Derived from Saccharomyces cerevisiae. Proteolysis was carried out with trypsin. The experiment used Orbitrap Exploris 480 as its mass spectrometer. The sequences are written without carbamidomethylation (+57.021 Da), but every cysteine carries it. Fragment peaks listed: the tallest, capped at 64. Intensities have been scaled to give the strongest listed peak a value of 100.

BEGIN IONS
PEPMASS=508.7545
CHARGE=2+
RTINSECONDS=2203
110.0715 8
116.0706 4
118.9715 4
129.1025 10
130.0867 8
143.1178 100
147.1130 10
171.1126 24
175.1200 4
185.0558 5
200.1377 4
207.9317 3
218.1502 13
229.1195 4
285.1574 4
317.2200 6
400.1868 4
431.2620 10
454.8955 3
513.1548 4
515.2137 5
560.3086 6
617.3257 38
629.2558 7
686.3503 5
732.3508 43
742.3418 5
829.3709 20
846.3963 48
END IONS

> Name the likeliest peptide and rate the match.
  GLNN[Deamidated]GENVAK (99%)

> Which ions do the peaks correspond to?
129.1025 (y1-H2O); 130.0867 (y1-NH3); 143.1178 (a2); 147.1130 (y1); 171.1126 (b2); 200.1377 (y2-H2O); 218.1502 (y2); 285.1574 (b3); 317.2200 (y3); 400.1868 (b4); 431.2620 (y4); 560.3086 (y5); 617.3257 (y6); 732.3508 (y7); 829.3709 (y8-NH3); 846.3963 (y8)